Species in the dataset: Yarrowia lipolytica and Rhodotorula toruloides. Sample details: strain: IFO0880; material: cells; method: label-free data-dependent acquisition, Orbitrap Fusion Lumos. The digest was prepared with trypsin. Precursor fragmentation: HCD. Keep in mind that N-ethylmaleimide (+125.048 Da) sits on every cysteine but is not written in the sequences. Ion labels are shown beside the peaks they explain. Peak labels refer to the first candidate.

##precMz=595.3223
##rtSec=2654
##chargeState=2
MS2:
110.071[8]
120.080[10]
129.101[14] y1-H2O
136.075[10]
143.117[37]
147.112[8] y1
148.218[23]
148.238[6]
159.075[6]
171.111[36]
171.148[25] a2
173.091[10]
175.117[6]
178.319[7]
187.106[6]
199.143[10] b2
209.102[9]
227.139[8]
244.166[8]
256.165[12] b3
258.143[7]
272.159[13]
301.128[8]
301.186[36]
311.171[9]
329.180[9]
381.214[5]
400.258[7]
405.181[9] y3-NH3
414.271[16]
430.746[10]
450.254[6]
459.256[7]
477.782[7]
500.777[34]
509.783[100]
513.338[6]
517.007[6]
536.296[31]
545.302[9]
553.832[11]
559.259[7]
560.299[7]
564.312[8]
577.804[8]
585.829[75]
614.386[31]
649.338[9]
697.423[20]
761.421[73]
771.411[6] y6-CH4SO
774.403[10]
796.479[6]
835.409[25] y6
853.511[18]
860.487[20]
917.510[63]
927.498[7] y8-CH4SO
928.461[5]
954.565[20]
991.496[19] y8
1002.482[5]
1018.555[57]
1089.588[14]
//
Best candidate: VVGVWVQQM[Oxidation]K (strong)
PTMs: oxidation on M9
Elemental formula: C54H88N14O14S
Calculated mass: 1188.6325 Da
Mass error: -2.1 ppm
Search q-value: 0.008
Residues whose order the peaks leave open: W5-M9